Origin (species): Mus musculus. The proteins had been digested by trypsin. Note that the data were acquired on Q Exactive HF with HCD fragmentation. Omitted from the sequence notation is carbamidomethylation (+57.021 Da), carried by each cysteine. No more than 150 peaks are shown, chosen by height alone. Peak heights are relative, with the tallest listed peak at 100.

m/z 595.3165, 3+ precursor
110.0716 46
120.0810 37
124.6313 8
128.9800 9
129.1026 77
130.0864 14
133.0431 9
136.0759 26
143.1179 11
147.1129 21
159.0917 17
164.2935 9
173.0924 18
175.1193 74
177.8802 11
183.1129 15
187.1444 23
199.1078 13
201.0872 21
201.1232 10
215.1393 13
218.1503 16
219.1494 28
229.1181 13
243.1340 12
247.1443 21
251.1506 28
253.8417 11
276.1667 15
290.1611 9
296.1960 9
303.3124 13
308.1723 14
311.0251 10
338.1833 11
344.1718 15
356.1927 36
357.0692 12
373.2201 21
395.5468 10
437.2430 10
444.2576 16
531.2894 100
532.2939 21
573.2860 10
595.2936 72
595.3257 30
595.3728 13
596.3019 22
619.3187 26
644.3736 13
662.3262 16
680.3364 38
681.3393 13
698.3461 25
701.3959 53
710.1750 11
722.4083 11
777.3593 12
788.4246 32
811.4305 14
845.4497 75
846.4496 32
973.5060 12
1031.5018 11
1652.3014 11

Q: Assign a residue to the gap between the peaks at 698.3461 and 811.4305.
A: The residue matching the gap of 113.0844 is leucine or isoleucine (L/I), residue mass 113.0841.

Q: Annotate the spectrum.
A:
175.1193 → y1
276.1667 → y2
373.2201 → y3
444.2576 → y4
531.2894 → y5
644.3736 → y6
701.3959 → y7
788.4246 → y8
845.4497 → y9
973.5060 → y10
251.1506 → b2
308.1723 → b3
698.3461 → b7
811.4305 → b8
356.1927 → y3-NH3
290.1611 → b3-H2O
680.3364 → b7-H2O
662.3262 → b14-NH3(2+)
183.1129 → IS-H2O internal
187.1444 → TL-CO internal
199.1078 → PT internal
201.1232 → IS internal
215.1393 → TL internal
110.0716 → imm. H
532.2939 → y5 isotope
681.3393 → b7-H2O isotope
846.4496 → y9 isotope

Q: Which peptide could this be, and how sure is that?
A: {"LHGSTTTLQGSGISAPTR": "99%"}

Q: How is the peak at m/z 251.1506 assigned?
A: At m/z 251.1506: b2, corresponding to the first 2 residues (LH), charge 1+.

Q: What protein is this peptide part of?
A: Echinoderm microtubule-associated protein-like 3 (Eml3, Q8VC03), residues 46 to 63.

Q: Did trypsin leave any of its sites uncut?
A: It has none.

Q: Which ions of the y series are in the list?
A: y1, y2, y3, y4, y5, y6, y7, y8, y9 and y10.